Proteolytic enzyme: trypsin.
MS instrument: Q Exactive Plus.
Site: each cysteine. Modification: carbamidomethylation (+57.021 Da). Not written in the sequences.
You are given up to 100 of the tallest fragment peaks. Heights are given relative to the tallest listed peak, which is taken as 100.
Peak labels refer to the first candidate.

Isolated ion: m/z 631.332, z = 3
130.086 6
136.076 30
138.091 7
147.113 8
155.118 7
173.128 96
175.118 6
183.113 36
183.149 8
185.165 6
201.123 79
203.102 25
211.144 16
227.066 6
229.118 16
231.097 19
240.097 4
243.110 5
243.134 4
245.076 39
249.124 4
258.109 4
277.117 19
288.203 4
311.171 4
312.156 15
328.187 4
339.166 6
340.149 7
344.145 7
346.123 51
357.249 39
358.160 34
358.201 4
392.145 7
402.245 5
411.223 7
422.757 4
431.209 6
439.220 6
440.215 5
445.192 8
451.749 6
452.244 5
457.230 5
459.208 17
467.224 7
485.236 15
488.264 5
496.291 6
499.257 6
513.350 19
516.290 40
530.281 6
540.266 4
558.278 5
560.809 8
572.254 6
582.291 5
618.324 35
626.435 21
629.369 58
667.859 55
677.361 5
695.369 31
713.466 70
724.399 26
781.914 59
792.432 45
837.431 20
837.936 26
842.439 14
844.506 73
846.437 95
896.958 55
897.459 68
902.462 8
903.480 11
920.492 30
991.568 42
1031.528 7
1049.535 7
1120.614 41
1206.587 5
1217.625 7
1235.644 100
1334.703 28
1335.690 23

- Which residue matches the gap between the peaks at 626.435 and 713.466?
  The match is serine (S): gap 87.031, residue mass 87.032.

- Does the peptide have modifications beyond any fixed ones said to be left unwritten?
  No, nothing to report.

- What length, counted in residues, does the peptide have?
  The peptide has 16 residues.

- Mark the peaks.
  y1	147.113
y3	357.249
y4	513.350
y5	626.435
y6	713.466
y7	844.506
y7(2+)	422.757
y8	991.568
y8(2+)	496.291
y9	1120.614
y9(2+)	560.809
y10	1235.644
y10(2+)	618.324
y11	1334.703
y11(2+)	667.859
y12(2+)	724.399
y13(2+)	781.914
y14(2+)	846.437
y15(2+)	896.958
b2	201.123
b4	445.192
b5	558.278
y1-NH3	130.086
y10-H2O	1217.625
y14-H2O(2+)	837.431
b2-H2O	183.113
b3-H2O	312.156
b5-H2O	540.266
a2	173.128
a5	530.281
int. PL-CO	183.149
int. TE-CO	203.102
int. PL	211.144
int. ED-H2O	227.066
int. DL	229.118
int. TE	231.097
int. ED	245.076
int. EF-CO	249.124
int. EF	277.117
int. DLV	328.187
int. EDL-H2O	340.149
int. VDE	344.145
int. TED	346.123
int. EDL	358.160
int. DEF	392.145
int. EDLV	457.230
int. TEDL	459.208
int. MSLR	488.264
y14-H2O(2+) iso1	837.936
y15(2+) iso1	897.459

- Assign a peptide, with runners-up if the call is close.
  VTEDLVDEFMSLRPLK (high, 99%)

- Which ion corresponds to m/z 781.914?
  The ion observed at m/z 781.914 is y13(2+). It represents the last 13 residues (DLVDEFMSLRPLK), charge 2+.

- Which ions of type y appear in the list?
  y1, y3, y4, y5, y6, y7, y8, y9, y10, y11, y12, y13, y14 and y15.

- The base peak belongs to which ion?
  The signal at m/z 1235.644 is annotated y10: the last 10 residues (DEFMSLRPLK), charge 1+.